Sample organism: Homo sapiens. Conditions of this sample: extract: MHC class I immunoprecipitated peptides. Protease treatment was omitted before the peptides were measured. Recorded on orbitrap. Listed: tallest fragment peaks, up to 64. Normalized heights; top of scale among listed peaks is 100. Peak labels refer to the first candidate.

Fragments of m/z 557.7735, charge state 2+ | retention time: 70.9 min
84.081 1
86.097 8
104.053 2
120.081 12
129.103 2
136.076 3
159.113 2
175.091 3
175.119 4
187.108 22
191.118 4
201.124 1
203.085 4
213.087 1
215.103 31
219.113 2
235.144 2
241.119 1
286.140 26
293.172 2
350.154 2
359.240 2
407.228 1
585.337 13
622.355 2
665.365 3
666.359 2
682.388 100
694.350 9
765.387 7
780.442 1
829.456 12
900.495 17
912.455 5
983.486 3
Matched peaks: {"104.053": "imm(M)", "120.081": "imm(F)", "175.091": "a2", "175.119": "y1", "203.085": "b2", "350.154": "b3", "694.350": "y6", "765.387": "y7", "912.455": "y8", "983.486": "y9"}
Shortlist:
#1 MAFAGFVSER (99%)
Mods: none | Chemical formula: C50H75N13O14S | Share of listed intensity explained: 16% | Backbone bonds with an ion: 5 of 9 | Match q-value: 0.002